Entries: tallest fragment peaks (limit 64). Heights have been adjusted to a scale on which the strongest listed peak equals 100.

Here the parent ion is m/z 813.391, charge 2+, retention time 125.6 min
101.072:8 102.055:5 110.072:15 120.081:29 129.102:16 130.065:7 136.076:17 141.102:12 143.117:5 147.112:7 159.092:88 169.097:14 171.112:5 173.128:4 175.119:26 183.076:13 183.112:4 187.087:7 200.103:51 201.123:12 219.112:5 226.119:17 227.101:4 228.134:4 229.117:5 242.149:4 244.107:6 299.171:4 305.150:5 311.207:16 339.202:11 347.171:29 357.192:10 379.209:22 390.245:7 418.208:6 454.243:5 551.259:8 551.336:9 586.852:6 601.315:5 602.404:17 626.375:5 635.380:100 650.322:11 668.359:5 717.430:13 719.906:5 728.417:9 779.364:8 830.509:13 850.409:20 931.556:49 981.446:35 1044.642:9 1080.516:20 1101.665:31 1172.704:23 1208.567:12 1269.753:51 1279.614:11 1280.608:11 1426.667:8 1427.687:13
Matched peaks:
m/z 101.072: imm(Q)
m/z 102.055: imm(E)
m/z 120.081: imm(F)
m/z 175.119: y1
m/z 183.076: b2-NH3
m/z 200.103: b2
m/z 299.171: internal-AQV
m/z 347.171: b3
m/z 379.209: y3
m/z 418.208: b4
m/z 551.259: y5
m/z 650.322: y6
m/z 779.364: y7
m/z 850.409: y8
m/z 981.446: y9
m/z 1080.516: y10
m/z 1208.567: y11
m/z 1279.614: y12
m/z 1280.608: y12+i
m/z 1426.667: y13
Sequences that fit:
1. AQFAQVMAEVGDFGR	confident, 99%
PTMs: none | Elemental formula: C71H108N20O22S | Matched intensity: 33% | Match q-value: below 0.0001 | Observed mass: 1624.767 Da

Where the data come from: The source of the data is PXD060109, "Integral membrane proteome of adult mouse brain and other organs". The sample analysed here came from Mus musculus. Experimental condition: genotype: wild type; material: kidney; extract: integral membrane fraction (carbonate-extracted); time: adult. Digestion was done with trypsin.